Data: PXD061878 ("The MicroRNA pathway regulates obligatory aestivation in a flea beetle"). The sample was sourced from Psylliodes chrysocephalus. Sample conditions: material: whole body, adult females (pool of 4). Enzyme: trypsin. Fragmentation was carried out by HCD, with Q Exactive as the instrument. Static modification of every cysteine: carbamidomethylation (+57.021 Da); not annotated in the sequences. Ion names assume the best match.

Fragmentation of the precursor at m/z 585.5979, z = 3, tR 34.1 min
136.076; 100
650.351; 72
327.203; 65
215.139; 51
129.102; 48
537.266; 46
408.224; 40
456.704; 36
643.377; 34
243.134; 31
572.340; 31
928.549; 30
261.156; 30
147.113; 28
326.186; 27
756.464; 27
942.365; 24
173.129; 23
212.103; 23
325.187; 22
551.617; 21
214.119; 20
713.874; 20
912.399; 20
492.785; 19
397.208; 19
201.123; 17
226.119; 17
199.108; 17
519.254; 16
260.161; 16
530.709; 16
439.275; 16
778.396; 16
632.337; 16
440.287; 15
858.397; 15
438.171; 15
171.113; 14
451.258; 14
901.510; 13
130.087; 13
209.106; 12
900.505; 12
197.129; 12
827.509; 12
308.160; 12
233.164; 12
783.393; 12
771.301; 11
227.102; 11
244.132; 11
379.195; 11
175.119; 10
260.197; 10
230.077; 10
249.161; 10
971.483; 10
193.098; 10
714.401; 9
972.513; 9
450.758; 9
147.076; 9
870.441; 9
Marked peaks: y1-H2O at 129.102, y1-NH3 at 130.087, Y immonium at 136.076, y1 at 147.113, b2 at 230.077, y2-NH3 at 244.132, y2 at 261.156, y3 at 408.224, b4 at 438.171, y4-H2O at 519.254, y4 at 537.266, y5-H2O at 632.337, y5 at 650.351, b7 at 771.301, y7 at 870.441, b9 at 942.365
Peptide: NDAHFEGNGYLEFNK - 99%
Precursor error: +1.3 ppm
Intensity explained: 35%
Cleavages seen: 10 of 14
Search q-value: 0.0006
Source protein: Basement membrane-specific heparan sulfate proteoglycan core protein (PSYICH_LOCUS13547, A0A9P0D2X8)
Taxon: Psylliodes chrysocephalus